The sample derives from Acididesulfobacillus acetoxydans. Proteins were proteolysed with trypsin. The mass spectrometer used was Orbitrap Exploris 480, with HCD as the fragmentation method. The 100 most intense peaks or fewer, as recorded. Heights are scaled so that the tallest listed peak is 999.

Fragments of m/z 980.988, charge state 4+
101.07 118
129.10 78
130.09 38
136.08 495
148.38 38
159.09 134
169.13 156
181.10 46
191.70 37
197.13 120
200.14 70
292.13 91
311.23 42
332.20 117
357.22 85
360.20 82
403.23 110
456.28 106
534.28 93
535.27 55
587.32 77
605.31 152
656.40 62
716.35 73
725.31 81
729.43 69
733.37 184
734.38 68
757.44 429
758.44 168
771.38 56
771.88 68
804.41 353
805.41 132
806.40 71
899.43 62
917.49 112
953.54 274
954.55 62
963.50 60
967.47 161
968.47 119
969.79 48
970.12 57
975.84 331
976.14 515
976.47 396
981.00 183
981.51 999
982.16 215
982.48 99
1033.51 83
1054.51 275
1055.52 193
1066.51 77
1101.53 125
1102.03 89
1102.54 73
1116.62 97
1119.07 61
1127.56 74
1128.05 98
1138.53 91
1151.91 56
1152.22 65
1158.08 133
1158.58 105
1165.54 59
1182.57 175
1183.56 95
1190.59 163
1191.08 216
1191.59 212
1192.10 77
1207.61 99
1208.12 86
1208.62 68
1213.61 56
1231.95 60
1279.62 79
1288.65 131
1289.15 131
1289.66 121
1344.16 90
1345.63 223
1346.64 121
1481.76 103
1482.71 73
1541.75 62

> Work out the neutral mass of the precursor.
With 1.00728 as the proton mass, (m/z − 1.00728) × 4 = 3919.923 Da.

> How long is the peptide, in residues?
Number of residues: 35.

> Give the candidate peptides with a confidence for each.
DKIVMGLPVYSYDWGSNKPTQPVYQSYAQAMANAK (secure)

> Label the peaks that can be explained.
136.08 is immonium Y, 757.44 is b7, 804.41 is y8, 1054.51 is y10, 953.54 is b9, 1345.63 is y12, 1055.52 is y10 isotope, 733.37 is y7, 1182.57 is y11, 758.44 is b7 isotope, 1190.59 is b21^2+, 967.47 is y9, 169.13 is int PV-CO, 605.31 is y6, 159.09 is immonium W, 805.41 is y8 isotope, 1288.65 is b23^2+, 1289.15 is b23^2+ isotope, 1346.64 is y12 isotope, 1289.66 is b23^2+ 2nd isotope, 197.13 is int PV, 968.47 is y9 isotope, 101.07 is immonium Q, 332.20 is y3, 403.23 is y4, 456.28 is b4, 1481.76 is b13, 1128.05 is y21^2+ isotope, 1116.62 is b10, 534.28 is y5, 292.13 is int YQ, 357.22 is b3, 360.20 is int PVY, 129.10 is y1-H2O, 587.32 is b5, 1127.56 is y21^2+, 716.35 is y7-NH3, 200.14 is y2-H2O, 734.38 is y7 isotope, 954.55 is b9 isotope, 1541.75 is y14, 1165.54 is y11-NH3, 771.38 is y14^2+, 130.09 is y1-NH3

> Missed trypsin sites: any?
Missed cleavages: 1; C-terminal to K2.

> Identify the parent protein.
Glycoside hydrolase superfamily (DEACI_0510, A0A8S0XAI4), residues 270 to 304.

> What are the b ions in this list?
b3, b4, b5, b7, b9, b10, b13, b21 and b23.

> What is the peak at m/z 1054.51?
m/z 1054.51 is labelled y10, which refers to the last 10 residues (SYAQAMANAK), charge 1+.